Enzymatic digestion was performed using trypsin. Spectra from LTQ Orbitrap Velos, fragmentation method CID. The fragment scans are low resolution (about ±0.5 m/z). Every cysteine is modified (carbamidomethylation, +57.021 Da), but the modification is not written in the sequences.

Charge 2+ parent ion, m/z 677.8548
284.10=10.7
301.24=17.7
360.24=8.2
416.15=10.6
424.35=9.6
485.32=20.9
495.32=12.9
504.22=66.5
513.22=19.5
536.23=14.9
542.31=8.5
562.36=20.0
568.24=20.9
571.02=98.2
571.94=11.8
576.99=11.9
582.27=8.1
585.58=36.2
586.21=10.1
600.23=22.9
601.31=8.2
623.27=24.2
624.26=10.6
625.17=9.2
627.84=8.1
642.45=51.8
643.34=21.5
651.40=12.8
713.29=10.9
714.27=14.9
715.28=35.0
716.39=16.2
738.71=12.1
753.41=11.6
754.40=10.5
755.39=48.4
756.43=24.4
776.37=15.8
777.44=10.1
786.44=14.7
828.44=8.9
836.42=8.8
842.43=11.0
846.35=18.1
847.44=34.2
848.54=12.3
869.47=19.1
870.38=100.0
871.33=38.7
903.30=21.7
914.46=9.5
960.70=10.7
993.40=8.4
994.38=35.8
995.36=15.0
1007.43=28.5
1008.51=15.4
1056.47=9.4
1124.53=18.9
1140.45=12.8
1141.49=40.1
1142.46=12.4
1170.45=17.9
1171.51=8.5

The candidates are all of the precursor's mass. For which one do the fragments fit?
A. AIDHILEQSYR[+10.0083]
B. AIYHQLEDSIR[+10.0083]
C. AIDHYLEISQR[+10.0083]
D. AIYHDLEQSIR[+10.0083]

D

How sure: 99%
Peaks accounted for: 513.22: y4 | 755.39: y6 | 870.38: y7 | 1007.43: y8 | 504.22: y8^2 | 485.32: b4 | 600.23: b5 | 713.29: b6 | 842.43: b7 | 582.27: b5-H2O | 585.58: y9^2 or b10^2 | 642.45: y10^2 or y5 | 1170.45: y9 or b10 | 601.31: b5+i | 756.43: y6+i | 871.33: y7+i | 1008.51: y8+i